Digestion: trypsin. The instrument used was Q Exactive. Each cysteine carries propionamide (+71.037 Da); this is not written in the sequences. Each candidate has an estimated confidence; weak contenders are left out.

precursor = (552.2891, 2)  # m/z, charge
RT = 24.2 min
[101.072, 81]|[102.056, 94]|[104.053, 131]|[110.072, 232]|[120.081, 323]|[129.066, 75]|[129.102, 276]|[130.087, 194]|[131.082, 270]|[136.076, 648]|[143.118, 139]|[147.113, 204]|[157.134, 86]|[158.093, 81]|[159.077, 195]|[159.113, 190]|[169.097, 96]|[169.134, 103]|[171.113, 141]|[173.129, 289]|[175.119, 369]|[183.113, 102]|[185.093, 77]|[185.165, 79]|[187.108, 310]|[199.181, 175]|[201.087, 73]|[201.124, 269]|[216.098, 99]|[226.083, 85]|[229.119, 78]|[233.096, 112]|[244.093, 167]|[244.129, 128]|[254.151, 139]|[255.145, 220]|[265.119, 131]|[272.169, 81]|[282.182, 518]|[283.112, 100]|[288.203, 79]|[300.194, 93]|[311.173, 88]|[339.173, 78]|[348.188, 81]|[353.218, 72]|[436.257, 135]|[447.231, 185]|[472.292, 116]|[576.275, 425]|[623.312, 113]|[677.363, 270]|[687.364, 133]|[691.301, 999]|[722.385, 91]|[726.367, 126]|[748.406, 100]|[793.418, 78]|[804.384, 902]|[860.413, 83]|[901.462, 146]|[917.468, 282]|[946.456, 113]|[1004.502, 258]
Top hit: VSIIDETNGR [0.99]
Mods: none
Elemental formula: C45H78N14O18
Theoretical neutral mass: 1102.5619 Da
Precursor mass error: +1.6 ppm
Matched intensity: 39%
Observed mass: 1102.564 Da
Peak identities: 175.12 [y1]; 447.23 [y4]; 576.28 [y5]; 691.30 [y6]; 804.38 [y7]; 917.47 [y8]; 1004.50 [y9]; 187.11 [b2]; 300.19 [b3]; 158.09 [y1-NH3]; 169.10 [b2-H2O]; 282.18 [b3-H2O]; 159.11 [a2]; 102.06 [Imm-E]